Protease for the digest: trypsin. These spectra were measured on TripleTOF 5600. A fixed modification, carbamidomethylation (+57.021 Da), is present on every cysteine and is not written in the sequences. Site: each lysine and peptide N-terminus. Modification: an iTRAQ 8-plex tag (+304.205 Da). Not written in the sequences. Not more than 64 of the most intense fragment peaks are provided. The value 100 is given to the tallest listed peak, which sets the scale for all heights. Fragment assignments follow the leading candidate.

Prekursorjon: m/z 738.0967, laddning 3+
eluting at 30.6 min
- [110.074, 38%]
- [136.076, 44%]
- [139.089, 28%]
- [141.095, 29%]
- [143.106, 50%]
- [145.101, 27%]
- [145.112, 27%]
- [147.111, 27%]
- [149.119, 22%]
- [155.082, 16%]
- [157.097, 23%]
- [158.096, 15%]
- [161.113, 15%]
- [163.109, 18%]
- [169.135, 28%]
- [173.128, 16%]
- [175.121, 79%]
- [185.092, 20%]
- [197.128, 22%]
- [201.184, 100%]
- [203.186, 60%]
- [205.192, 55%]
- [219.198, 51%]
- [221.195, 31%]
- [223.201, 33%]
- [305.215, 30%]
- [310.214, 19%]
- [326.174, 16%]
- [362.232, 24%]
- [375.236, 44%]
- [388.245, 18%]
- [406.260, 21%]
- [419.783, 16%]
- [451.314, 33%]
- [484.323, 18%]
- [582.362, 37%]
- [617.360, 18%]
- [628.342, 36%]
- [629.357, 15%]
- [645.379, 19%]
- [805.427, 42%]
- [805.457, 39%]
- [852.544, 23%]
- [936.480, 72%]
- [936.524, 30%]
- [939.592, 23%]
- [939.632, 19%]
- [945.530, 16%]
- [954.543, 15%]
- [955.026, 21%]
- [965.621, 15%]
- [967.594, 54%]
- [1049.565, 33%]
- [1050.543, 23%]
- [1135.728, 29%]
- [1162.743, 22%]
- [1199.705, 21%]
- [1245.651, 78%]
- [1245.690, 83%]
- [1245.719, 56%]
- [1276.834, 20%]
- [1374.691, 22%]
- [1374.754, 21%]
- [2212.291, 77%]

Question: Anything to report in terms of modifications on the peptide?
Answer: Nope.

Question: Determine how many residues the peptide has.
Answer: 14 amino acid residues.

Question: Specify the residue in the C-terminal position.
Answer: R = arginine.

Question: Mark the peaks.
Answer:
| m/z | ion |
|---|---|
| 175.121 | y1 |
| 375.236 | y3 |
| 617.360 | y5 |
| 805.427 | y7 |
| 936.480 | y8 |
| 1049.565 | y9 |
| 1245.690 | y11 |
| 1374.754 | y12 |
| 406.260 | b1 |
| 419.783 | b2++ |
| 967.594 | b3 |
| 582.362 | b5++ |
| 1276.834 | b6 |
| 939.592 | a3 |
| 2212.291 | precursor |
| 310.214 | int. PVI |
| 305.215 | whole tag |

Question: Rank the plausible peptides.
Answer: TKEPVIMSTLETVR (very high)

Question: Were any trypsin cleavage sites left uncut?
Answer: n = 1; after K2.

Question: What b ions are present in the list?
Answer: b1, b2, b3, b5 and b6.